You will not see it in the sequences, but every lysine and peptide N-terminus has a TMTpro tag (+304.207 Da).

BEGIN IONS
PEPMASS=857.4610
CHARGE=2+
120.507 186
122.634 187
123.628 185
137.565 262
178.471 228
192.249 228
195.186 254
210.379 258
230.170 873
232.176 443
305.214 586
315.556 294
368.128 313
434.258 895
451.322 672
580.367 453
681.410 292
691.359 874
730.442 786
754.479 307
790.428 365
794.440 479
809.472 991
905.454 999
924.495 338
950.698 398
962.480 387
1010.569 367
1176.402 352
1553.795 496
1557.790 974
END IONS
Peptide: EEQVDGATEK
Assignment confidence: firm
Modified residues: only the fixed ones
Chemical formula: C60[13C]14H122N14[15N]4O27
Precursor error: -0.2 ppm
Intensity explained: 47%
Backbone bonds with an ion: 8 of 9
Neutral mass: 1712.907 Da
Order not shown by the fragments: E2-Q3
Annotated peaks: {"305.214": "whole tag", "434.258": "b1", "451.322": "y1", "580.367": "y2", "681.410": "y3", "691.359": "b3", "790.428": "b4", "809.472": "y5", "905.454": "b5", "924.495": "y6", "962.480": "b6"}

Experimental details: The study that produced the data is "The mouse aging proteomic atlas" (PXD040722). Source species: Mus musculus. Recorded for this sample: strain: C57BL/6J; genotype: wild type; mixed in run: ages 6, 15, 24 and 30 months. Protease: trypsin. Acquisition was done on Orbitrap Fusion Lumos.